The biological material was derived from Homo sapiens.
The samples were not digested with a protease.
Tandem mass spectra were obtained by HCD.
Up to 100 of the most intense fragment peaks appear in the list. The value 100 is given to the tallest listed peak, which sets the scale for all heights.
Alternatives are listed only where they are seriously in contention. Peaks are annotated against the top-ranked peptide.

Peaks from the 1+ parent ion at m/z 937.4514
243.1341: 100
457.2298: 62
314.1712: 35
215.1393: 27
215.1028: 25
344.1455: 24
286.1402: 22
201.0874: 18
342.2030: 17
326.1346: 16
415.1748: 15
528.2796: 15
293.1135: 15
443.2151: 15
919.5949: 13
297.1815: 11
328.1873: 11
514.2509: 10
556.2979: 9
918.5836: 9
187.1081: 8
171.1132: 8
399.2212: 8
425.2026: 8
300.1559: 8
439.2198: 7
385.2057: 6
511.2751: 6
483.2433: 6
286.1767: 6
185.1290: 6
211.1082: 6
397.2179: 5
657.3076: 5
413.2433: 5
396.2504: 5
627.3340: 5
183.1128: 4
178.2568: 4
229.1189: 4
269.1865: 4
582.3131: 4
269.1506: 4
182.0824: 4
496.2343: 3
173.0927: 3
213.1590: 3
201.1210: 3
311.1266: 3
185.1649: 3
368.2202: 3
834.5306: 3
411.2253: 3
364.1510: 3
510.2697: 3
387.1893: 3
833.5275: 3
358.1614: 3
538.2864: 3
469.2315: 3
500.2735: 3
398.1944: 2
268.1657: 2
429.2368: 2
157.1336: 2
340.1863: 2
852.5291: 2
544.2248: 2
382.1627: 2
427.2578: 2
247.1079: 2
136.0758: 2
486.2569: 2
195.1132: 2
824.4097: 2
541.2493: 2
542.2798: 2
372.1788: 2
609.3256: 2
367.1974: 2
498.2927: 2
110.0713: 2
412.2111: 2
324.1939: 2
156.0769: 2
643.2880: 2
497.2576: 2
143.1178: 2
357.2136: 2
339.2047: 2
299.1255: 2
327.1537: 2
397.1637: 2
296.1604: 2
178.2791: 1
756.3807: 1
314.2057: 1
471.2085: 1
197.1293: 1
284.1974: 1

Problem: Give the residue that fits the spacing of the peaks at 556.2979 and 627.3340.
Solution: Subtraction gives 71.0361, which matches the residue mass of alanine (A) (71.0371).

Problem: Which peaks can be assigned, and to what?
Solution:
182.0824	y1 +Y
311.1266	y2 +E
382.1627	y3 +A
243.1341	b2 +LE
342.2030	b3 +V
457.2298	b4 +D
556.2979	b5 +V
627.3340	b6 +A
756.3807	b7 +E
293.1135	y2-H2O
364.1510	y3-H2O
439.2198	b4-H2O
538.2864	b5-H2O
609.3256	b6-H2O
215.1393	a2
314.2057	a3
429.2368	a4
286.1402	internal DVA
300.1559	internal VAE
314.1712	internal VDV
326.1346	internal EVD-H2O
344.1455	internal EVD
385.2057	internal VDVA
443.2151	internal EVDV
136.0758	imm Y

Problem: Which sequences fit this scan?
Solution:
  LEVDVAEY: 0.99

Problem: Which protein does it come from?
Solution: DNA-binding protein SATB1 (SATB1, Q01826), residues 712 to 719.

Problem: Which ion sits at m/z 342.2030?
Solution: You are looking at b3 at m/z 342.2030, which corresponds to the first 3 residues (LEV), charge 1+.

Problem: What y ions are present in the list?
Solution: y1, y2 and y3.

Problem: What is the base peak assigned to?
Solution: m/z 243.1341 is b2: the first 2 residues (LE), charge 1+.